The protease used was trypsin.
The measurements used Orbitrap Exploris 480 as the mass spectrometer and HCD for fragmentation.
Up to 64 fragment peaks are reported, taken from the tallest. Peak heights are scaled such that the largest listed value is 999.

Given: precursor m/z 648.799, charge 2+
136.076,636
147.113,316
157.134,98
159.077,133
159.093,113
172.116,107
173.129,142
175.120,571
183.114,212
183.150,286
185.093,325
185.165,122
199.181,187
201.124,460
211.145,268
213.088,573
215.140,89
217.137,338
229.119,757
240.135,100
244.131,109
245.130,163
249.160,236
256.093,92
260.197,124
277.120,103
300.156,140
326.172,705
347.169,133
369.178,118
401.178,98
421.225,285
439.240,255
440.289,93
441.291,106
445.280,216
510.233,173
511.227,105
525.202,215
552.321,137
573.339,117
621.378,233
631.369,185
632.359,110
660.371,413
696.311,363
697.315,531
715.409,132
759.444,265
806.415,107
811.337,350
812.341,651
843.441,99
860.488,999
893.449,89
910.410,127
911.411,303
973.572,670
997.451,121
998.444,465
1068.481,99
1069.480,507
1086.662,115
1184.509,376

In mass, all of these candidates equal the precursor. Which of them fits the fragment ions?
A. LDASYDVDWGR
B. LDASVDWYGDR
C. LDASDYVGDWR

B, that is, LDASVDWYGDR. Totals of matched b and y ions: 6 for A, 10 for B and 6 for C.

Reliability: 99%
Ion assignments:
229.119,b2
136.076,Y immonium
175.120,y1
201.124,a2
696.311,y5
811.337,y6
510.233,y4
300.156,b3
347.169,y3
910.410,y7
997.451,y8
369.178,b4-H2O
159.093,W immonium
1068.481,y9